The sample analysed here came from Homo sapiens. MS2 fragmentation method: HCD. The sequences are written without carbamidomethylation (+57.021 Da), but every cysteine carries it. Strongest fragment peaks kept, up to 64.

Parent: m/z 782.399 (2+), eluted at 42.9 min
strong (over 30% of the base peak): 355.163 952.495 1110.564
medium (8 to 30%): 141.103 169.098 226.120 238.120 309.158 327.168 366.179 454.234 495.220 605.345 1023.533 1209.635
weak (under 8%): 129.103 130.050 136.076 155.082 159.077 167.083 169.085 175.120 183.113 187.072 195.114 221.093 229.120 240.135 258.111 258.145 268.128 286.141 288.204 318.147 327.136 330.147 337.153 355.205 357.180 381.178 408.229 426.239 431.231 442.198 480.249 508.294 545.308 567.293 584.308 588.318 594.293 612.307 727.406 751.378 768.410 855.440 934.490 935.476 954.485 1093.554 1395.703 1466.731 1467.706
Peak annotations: y1 +R at 175.120 | y2 +L at 288.204 | y4 +GY at 508.294 | y5 +P at 605.345 | y6 +Y at 768.410 | y7 +S at 855.440 | y8 +P at 952.495 | y9 +A at 1023.533 | y10 +S at 1110.564 | y11 +V at 1209.635 | y13 +GE at 1395.703 | y14 +A at 1466.731 | b2 +PA at 169.098 | b3 +G at 226.120 | b4 +E at 355.163 | b5 +V at 454.234 | b7 +SA at 612.307 | y5-NH3 at 588.318 | y6-NH3 at 751.378 | y8-H2O at 934.490 | y8-NH3 at 935.476 | b4-H2O at 337.153 | b7-H2O at 594.293 | a2 at 141.103 | a4 at 327.168 | a5 at 426.239 | a7 at 584.308 | int PG at 155.082 | int SA at 159.077 | int GE at 187.072 | int GY at 221.093 | int EV at 229.120 | int VSA-H2O at 240.135 | int AGE at 258.111 | int VSA at 258.145 | int GEV-H2O at 268.128 | int GEV at 286.141 | int YPG at 318.147 | int AGEV at 357.180 | int PGYL at 431.231 | imm. Y at 136.076
Peptide candidates: {"PAGEVSAPSYPGYLR": 0.99}
Modifications: none
Formula: C71H106N18O22
Calculated monoisotopic mass: 1562.7729 Da
Intensity explained: 84%
Cleavages seen: 13 of 14
Organism: Homo sapiens
Neutral mass: 1562.783 Da
Residues the ladder does not order: G12-Y13